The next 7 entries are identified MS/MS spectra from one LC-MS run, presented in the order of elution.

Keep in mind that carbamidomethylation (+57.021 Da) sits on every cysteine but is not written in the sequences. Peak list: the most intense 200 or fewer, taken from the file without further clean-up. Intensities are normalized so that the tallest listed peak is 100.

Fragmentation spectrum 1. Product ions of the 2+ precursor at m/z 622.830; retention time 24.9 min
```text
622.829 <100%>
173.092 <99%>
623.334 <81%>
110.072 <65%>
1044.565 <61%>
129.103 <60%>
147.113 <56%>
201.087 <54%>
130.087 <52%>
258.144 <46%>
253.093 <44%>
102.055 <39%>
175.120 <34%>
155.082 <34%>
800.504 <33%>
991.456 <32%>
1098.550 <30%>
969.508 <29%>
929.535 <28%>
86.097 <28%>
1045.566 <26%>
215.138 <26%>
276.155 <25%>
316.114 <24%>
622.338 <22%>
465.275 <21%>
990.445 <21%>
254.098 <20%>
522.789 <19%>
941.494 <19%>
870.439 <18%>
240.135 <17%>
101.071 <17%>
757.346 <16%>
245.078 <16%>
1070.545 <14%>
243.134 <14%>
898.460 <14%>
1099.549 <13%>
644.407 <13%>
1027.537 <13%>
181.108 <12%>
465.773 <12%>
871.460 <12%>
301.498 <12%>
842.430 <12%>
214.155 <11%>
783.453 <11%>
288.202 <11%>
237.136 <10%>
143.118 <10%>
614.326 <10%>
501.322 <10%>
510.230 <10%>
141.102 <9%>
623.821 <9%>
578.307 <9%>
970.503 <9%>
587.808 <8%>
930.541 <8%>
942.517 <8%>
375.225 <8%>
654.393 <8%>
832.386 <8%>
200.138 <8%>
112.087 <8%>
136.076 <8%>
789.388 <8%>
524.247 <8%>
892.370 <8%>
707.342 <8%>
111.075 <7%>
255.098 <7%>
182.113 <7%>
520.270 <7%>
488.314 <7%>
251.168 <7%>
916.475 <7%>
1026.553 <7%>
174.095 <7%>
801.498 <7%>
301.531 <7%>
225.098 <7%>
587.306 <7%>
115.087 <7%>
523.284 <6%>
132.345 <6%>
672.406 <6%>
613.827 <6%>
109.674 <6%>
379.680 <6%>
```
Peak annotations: 147.113 [y1 +K], 276.155 [y2 +E], 375.225 [y3 +V], 488.314 [y4 +I], 644.407 [y5 +R], 800.504 [y7 +GV], 929.535 [y8 +E], 465.275 [y8^2+], 1044.565 [y9 +D], 522.789 [y9^2+], 587.306 [y10^2+ +E], 201.087 [b2 +AE], 316.114 [b3 +D], 757.346 [b7], 870.439 [b8 +I], 969.508 [b9 +V], 1098.550 [b10 +E], 129.103 [y1-H2O], 130.087 [y1-NH3], 258.144 [y2-H2O], 1026.553 [y9-H2O], 1027.537 [y9-NH3], 578.307 [y10-H2O^2+], 173.092 [a2], 1070.545 [a10], 613.827 [p-H2O^2+], 614.326 [p-NH3^2+], 622.829 [p^2+], 245.078 [int. ED], 86.097 [L/I immonium], 102.055 [E immonium], 112.087 [R-NH3 immonium], 174.095 [a2 iso1], 465.773 [y8^2+ iso1], 587.808 [y10^2+ iso1], 623.334 [p^2+ iso1], 930.541 [y8 iso1], 970.503 [b9 iso1], 1045.566 [y9 iso1], 1099.549 [b10 iso1]
Sequence: AEDEGVRIVEK
Match confidence: 0.99
Also possible: nothing close
Modifications: none; Molecular formula: C52H89N15O20; Backbone bonds with an ion: 9 of 10; Residues whose order the peaks leave open: G5-V6

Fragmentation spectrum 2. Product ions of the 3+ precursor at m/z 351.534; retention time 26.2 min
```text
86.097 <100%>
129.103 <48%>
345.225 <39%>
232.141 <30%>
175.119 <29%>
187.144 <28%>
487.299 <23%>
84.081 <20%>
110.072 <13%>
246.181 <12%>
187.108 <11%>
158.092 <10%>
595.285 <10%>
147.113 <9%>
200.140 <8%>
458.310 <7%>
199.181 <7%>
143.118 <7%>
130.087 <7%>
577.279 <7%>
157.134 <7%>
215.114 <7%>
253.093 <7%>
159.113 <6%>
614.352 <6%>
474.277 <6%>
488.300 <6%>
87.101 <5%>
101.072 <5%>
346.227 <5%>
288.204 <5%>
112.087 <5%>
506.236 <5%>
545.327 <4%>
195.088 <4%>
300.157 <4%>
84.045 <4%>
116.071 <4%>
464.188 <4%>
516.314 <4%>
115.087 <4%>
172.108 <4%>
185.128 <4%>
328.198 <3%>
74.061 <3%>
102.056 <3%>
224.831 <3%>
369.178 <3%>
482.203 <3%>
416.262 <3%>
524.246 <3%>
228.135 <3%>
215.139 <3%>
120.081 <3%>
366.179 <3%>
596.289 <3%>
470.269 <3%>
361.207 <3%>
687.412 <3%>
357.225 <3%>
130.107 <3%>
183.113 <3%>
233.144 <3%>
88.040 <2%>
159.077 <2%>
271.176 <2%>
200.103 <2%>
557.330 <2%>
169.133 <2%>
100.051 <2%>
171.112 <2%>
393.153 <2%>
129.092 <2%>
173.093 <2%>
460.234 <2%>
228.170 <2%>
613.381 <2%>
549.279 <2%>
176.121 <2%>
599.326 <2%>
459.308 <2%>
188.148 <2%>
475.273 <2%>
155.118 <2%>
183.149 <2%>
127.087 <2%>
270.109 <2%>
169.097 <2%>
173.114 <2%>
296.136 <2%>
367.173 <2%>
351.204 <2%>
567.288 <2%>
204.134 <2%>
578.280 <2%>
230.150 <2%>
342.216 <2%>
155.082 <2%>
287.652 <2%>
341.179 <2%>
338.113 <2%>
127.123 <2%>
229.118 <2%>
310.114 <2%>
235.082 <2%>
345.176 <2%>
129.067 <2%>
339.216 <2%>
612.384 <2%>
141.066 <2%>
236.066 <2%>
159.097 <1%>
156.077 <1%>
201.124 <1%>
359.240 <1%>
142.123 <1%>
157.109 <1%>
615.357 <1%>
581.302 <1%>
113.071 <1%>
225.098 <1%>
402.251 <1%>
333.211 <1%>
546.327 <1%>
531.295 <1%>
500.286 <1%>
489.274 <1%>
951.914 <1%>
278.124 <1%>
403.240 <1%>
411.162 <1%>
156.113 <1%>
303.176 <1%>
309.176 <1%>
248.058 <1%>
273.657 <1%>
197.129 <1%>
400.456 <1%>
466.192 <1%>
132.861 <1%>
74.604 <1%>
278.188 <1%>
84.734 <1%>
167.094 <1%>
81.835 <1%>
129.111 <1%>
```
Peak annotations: 175.119 [y1 +R], 232.141 [y2 +G], 345.225 [y3 +I], 173.114 [y3^2+], 458.310 [y4 +L], 687.412 [y7 +GTA], 229.118 [b2 +ID], 366.179 [b3 +H], 524.246 [b5 +GT], 595.285 [b6 +A], 157.109 [y1-H2O], 158.092 [y1-NH3], 215.114 [y2-NH3], 328.198 [y3-NH3], 612.384 [y6-H2O], 506.236 [b5-H2O], 577.279 [b6-H2O], 201.124 [a2], 567.288 [a6], 141.066 [int. GT-H2O], 143.118 [int. IG-CO], 155.082 [int. TA-H2O], 157.134 [int. AL-CO], 159.077 [int. GT], 167.094 [int. HG-CO], 171.112 [int. IG], 173.093 [int. TA], 185.128 [int. AL], 195.088 [int. HG], 225.098 [int. DH-CO], 253.093 [int. DH], 278.124 [int. HGT-H2O], 296.136 [int. HGT], 310.114 [int. DHG], 367.173 [int. HGTA], 411.162 [int. DHGT], 74.061 [T immonium], 86.097 [L/I immonium], 88.040 [D immonium], 110.072 [H immonium], 112.087 [R-NH3 immonium], 87.101 [L/I immonium iso1], 159.097 [y1-NH3 iso1], 176.121 [y1 iso1], 233.144 [y2 iso1], 346.227 [y3 iso1], 578.280 [b6-H2O iso1], 596.289 [b6 iso1]
Sequence: IDHGTALIGR
Match confidence: 0.99
Also possible: nothing close
Modifications: none; Molecular formula: C45H77N15O14; Backbone bonds with an ion: 7 of 9; Taxon: Streptomyces peucetius; Residues whose order the peaks leave open: I1-D2, G4-T5

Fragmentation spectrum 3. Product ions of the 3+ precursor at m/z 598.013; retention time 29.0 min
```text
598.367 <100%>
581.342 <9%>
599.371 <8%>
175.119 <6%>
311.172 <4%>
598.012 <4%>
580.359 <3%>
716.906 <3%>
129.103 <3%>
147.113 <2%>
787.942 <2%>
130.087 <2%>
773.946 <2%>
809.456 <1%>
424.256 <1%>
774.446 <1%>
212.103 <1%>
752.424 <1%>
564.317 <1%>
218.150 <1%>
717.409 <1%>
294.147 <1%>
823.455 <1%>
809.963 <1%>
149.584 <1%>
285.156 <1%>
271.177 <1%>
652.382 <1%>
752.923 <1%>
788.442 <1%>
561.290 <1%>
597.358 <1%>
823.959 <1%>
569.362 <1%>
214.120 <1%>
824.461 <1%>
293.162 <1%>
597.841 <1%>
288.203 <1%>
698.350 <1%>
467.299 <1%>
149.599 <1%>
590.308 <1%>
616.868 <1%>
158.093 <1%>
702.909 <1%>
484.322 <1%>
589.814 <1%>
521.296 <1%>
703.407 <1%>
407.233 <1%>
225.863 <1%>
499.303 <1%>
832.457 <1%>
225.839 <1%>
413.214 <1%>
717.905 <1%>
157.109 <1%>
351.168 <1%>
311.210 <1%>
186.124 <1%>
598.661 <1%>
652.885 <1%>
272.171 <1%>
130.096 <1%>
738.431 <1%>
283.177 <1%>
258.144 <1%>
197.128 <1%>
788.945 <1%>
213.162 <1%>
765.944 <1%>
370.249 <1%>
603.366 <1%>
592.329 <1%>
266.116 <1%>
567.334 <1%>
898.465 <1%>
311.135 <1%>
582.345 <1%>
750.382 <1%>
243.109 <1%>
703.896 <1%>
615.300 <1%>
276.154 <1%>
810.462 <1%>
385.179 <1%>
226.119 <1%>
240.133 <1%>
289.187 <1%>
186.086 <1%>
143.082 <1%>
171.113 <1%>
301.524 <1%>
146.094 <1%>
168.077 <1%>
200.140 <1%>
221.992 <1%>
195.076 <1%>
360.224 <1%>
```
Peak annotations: 147.113 [y1 +K], 218.150 [y2 +A], 289.187 [y3 +A], 360.224 [y4 +A], 499.303 [b5], 567.334 [b11^2+], 616.868 [b12^2+ +V], 652.382 [b13^2+ +A], 716.906 [b14^2+ +E], 752.424 [b15^2+ +A], 787.942 [b16^2+ +A], 823.455 [b17^2+ +A], 129.103 [y1-H2O], 130.087 [y1-NH3], 200.140 [y2-H2O], 271.177 [y3-H2O], 773.946 [y16-H2O^2+], 809.456 [y17-H2O^2+], 598.012 [p^3+], 214.120 [int. AAA], 285.156 [int. GQV], 652.885 [b13^2+ iso1], 717.409 [b14^2+ iso1], 717.905 [b14^2+ iso2], 752.923 [b15^2+ iso1], 774.446 [y16-H2O^2+ iso1], 788.442 [b16^2+ iso1], 788.945 [b16^2+ iso2], 809.963 [y17-H2O^2+ iso1], 810.462 [y17-H2O^2+ iso2], 823.959 [b17^2+ iso1], 824.461 [b17^2+ iso2]
Sequence: RAGLTPVRPGQVAEAAAK
Match confidence: 0.90
Also possible: nothing close
Modifications: none; Molecular formula: C77H134N26O23; Backbone bonds with an ion: 8 of 17; Residues whose order the peaks leave open: R1-T5, P6-Q11

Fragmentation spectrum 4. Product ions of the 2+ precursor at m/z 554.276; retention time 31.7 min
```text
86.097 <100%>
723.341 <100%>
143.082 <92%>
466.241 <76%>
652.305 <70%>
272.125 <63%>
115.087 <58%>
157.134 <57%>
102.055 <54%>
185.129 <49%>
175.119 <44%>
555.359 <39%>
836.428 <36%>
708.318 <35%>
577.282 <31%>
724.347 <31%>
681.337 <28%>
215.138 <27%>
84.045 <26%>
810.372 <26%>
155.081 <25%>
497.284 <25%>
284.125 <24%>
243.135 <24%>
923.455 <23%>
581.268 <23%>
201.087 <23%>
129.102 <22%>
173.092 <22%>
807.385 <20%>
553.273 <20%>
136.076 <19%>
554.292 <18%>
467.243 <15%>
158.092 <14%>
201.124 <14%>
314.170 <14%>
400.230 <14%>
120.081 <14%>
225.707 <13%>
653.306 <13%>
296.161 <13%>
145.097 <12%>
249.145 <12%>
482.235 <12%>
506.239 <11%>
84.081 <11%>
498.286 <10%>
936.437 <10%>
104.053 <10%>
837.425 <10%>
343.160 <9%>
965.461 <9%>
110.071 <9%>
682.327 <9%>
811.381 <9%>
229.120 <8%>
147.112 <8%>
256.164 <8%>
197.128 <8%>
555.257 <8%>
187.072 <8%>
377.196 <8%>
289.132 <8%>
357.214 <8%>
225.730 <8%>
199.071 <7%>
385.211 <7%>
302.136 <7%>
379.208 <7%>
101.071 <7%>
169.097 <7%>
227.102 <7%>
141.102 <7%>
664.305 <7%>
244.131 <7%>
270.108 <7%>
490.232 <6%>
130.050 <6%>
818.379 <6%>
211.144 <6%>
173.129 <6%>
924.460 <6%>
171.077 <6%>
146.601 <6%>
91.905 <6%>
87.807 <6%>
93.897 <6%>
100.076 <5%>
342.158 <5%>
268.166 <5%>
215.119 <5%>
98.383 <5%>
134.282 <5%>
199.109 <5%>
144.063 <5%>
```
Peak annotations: 175.119 [y1 +R], 379.208 [y3 +GF], 466.241 [y4 +S], 581.268 [y5 +D], 652.305 [y6 +A], 723.341 [y7 +A], 836.428 [y8 +L], 965.461 [y9 +E], 143.082 [b2 +AA], 272.125 [b3 +E], 385.211 [b4 +L], 158.092 [y1-NH3], 115.087 [a2], 244.131 [a3], 357.214 [a4], 157.134 [int. LA-CO], 185.129 [int. LA], 187.072 [int. AD], 201.087 [int. AE], 215.138 [int. EL-CO], 243.135 [int. EL], 256.164 [int. LAA], 296.161 [int. AEL-H2O], 314.170 [int. AEL], 84.045 [E-H2O immonium], 86.097 [L/I immonium], 102.055 [E immonium], 120.081 [F immonium], 467.243 [y4 iso1], 653.306 [y6 iso1], 724.347 [y7 iso1], 837.425 [y8 iso1]
Sequence: AAELAADSGFR
Match confidence: 0.99
Also possible: nothing close
Modifications: none; Molecular formula: C47H74N14O17; Backbone bonds with an ion: 8 of 10; Residues whose order the peaks leave open: G9-F10
Likely co-fragmented peptide: ATEVMAEAMR (2+), giving 173.092 [b2], 302.136 [b3], 377.196 [y3], 506.239 [y4], 708.318 [y6], 807.385 [y7]

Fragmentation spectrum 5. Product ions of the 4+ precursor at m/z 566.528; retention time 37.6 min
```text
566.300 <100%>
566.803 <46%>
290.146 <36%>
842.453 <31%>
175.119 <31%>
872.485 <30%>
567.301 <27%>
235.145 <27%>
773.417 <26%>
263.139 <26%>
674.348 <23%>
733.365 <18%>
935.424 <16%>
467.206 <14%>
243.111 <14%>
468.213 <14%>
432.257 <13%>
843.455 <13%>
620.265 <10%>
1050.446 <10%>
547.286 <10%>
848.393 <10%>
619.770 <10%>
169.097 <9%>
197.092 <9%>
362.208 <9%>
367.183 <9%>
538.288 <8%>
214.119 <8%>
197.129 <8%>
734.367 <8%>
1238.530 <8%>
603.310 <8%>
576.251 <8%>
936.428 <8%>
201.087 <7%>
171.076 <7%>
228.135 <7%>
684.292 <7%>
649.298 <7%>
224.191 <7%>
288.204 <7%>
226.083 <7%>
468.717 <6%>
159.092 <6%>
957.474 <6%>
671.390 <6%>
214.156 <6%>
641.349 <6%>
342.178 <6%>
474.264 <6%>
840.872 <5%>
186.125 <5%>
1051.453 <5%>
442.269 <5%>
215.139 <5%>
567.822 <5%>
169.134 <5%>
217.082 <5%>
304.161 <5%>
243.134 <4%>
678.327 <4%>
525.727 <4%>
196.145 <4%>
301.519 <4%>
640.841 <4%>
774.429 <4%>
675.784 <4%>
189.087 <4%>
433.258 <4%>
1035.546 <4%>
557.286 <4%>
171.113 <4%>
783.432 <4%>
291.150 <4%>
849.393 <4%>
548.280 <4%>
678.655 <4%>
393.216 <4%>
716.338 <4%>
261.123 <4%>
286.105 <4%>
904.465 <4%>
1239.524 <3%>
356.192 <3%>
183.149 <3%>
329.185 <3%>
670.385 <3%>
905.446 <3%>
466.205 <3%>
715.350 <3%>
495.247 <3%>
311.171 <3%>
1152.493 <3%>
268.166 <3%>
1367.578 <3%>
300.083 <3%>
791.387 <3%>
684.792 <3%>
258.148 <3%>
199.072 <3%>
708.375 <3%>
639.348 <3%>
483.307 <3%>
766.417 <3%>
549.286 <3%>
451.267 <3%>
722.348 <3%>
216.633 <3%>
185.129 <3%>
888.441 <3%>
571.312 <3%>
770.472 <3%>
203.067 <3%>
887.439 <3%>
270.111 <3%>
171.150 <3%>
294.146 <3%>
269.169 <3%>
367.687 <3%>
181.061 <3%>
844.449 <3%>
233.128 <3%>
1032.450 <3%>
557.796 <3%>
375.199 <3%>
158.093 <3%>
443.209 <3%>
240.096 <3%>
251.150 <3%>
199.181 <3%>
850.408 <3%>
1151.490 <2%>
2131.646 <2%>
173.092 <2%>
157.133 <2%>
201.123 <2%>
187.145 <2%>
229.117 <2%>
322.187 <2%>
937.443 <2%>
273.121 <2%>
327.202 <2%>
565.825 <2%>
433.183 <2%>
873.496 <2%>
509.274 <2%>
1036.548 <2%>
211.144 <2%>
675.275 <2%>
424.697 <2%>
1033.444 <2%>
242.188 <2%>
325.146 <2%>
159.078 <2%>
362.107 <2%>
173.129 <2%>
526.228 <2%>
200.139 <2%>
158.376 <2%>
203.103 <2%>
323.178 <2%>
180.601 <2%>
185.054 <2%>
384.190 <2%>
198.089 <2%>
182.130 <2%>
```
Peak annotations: 432.257 [y3 +REK], 216.633 [y3^2+], 547.286 [y4 +D], 733.365 [y5 +W], 367.183 [y5^2+], 848.393 [y6 +D], 424.697 [y6^2+], 935.424 [y7 +S], 1050.446 [y8 +D], 525.727 [y8^2+], 1151.490 [y9 +T], 576.251 [y9^2+], 1238.530 [y10 +S], 619.770 [y10^2+], 1367.578 [y11 +E], 684.292 [y11^2+], 840.872 [y14^2+ +AEI], 214.119 [b2 +VN], 342.178 [b3 +Q], 783.432 [b7], 258.148 [y2-H2O], 715.350 [y5-H2O], 716.338 [y5-NH3], 1032.450 [y8-H2O], 675.784 [y11-NH3^2+], 197.092 [b2-NH3], 325.146 [b3-NH3], 766.417 [b7-NH3], 186.125 [a2], 311.171 [int. KAE-H2O], 329.185 [int. KAE], 356.192 [int. NQI], 442.269 [int. IKAE], 159.092 [W immonium], 367.687 [y5^2+ iso1], 433.258 [y3 iso1], 526.228 [y8^2+ iso1], 684.792 [y11^2+ iso1], 734.367 [y5 iso1], 849.393 [y6 iso1], 936.428 [y7 iso1], 1051.453 [y8 iso1], 1152.493 [y9 iso1], 1239.524 [y10 iso1]
Sequence: VNQIKAEIESTDSDWDREK
Match confidence: 0.99
Also possible: nothing close
Modifications: none; Molecular formula: C95H151N27O37; Backbone bonds with an ion: 13 of 18; Taxon: Streptomyces peucetius; Residues whose order the peaks leave open: V1-N2, I4-K5, A6-E7, R17-K19

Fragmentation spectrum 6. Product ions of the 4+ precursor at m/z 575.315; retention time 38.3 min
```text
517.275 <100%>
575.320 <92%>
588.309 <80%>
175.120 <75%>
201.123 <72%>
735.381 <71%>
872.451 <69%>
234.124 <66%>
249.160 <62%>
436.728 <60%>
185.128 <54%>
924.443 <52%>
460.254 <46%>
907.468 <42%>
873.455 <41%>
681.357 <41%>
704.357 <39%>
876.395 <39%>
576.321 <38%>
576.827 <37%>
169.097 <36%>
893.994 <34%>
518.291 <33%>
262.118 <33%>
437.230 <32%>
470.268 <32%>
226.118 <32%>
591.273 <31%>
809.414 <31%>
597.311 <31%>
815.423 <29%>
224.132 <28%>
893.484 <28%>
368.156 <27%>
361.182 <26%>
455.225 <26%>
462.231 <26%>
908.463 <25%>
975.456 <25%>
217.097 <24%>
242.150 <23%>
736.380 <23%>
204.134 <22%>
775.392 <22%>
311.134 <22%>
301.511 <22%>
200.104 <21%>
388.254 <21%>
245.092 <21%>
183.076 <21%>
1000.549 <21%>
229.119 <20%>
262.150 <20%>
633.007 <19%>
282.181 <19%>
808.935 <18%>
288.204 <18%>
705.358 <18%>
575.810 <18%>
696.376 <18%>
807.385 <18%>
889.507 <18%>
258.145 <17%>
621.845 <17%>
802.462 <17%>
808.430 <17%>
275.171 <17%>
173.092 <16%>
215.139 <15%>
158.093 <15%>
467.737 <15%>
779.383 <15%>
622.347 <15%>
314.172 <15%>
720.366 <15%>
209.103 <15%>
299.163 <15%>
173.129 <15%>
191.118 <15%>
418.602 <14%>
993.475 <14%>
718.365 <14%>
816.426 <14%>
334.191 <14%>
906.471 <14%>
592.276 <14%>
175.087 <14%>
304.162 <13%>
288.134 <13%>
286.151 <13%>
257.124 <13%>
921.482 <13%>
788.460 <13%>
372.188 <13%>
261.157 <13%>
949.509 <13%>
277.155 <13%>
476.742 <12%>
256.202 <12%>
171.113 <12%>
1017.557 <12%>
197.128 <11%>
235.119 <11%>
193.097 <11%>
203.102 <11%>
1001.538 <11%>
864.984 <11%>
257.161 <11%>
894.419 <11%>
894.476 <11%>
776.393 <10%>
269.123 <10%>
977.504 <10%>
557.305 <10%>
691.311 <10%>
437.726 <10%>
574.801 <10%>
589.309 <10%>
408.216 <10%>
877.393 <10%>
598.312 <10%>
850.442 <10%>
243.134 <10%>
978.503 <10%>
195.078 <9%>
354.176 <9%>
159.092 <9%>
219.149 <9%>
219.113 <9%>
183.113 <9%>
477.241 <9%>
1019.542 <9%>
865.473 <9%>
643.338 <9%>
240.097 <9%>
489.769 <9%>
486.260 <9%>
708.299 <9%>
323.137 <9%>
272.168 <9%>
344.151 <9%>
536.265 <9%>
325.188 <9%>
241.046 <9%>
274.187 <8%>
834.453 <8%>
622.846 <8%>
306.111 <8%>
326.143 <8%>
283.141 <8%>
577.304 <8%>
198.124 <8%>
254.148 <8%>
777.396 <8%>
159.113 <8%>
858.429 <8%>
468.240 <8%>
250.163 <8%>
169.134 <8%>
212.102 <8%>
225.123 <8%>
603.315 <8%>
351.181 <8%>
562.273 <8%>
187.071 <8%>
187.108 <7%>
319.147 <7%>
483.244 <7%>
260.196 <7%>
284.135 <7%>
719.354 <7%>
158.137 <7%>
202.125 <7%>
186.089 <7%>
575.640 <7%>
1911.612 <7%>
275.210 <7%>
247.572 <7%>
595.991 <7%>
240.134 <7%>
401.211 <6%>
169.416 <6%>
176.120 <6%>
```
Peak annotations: 261.157 [y2 +NK], 460.254 [y4 +AQ], 597.311 [y5 +H], 299.163 [y5^2+], 696.376 [y6 +V], 808.430 [y15^2+], 864.984 [y16^2+ +I], 893.484 [y17^2+ +G], 595.991 [y17^3+], 185.128 [b2 +AL], 314.172 [b3 +E], 1019.542 [b20^2+], 372.188 [y3-NH3], 977.504 [y9-H2O], 518.291 [b10-NH3^2+], 598.312 [y5 iso1], 808.935 [y15^2+ iso1], 893.994 [y17^2+ iso1], 978.503 [y9-H2O iso1]
Sequence: ALEAQGINVRPGPDALVHAQNK
Match confidence: 0.90
Also possible: nothing close
Modifications: none; Molecular formula: C99H164N32O31; Backbone bonds with an ion: 9 of 21; Residues whose order the peaks leave open: A1-L2, A4-Q5, N8-L16, A19-Q20, N21-K22

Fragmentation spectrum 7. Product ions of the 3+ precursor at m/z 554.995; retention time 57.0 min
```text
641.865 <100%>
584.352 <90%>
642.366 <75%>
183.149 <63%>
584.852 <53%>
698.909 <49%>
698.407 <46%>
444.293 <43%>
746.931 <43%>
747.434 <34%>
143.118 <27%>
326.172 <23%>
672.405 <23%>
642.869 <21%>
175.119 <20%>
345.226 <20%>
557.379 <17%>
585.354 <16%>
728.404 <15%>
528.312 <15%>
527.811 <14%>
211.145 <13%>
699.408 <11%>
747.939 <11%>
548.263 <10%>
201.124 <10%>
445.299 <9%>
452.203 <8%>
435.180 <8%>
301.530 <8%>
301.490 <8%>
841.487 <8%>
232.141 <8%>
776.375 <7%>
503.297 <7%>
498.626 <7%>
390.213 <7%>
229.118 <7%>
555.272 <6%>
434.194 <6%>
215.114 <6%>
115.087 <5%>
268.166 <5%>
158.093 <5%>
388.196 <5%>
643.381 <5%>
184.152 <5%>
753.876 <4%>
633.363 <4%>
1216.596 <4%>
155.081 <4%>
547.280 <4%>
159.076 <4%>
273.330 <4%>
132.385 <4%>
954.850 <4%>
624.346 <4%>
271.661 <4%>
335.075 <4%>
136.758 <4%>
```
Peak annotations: 175.119 [y1 +R], 390.213 [y4 +SGA], 503.297 [y5 +L], 728.404 [y7 +PQ], 841.487 [y8 +L], 527.811 [y10^2+ +GR], 584.352 [y11^2+ +L], 641.865 [y12^2+ +D], 698.407 [y13^2+ +L], 746.931 [y14^2+ +P], 268.166 [b3 +GLP], 158.093 [y1-NH3], 143.118 [a2], 183.149 [int. LP-CO], 201.124 [int. LS], 211.145 [int. LP], 229.118 [int. LD], 326.172 [int. PLD], 184.152 [int. LP-CO iso1], 528.312 [y10^2+ iso1], 584.852 [y11^2+ iso1], 585.354 [y11^2+ iso2], 642.366 [y12^2+ iso1], 642.869 [y12^2+ iso2], 698.909 [y13^2+ iso1], 699.408 [y13^2+ iso2], 747.434 [y14^2+ iso1], 747.939 [y14^2+ iso2]
Sequence: GLPLDLGRLPQLSGAR
Match confidence: 0.98
Also possible: nothing close
Modifications: none; Molecular formula: C73H127N23O21; Backbone bonds with an ion: 10 of 15; Residues whose order the peaks leave open: G1-L2, G7-R8, P10-Q11, S13-A15
Likely co-fragmented peptide: QWHIIDAQDIVLGR (3+), giving 232.141 [y2], 345.226 [y3], 444.293 [y4], 452.203 [b3], 557.379 [y5], 672.405 [y6]

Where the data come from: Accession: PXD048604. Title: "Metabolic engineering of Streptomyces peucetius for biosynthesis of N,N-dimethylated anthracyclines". The sample was obtained from Streptomyces peucetius subsp. caesius. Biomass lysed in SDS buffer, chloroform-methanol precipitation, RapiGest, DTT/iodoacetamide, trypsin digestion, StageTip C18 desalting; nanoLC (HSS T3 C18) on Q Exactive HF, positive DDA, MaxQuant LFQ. The digest was prepared with trypsin. Instrument: Q Exactive HF (fragmentation by HCD).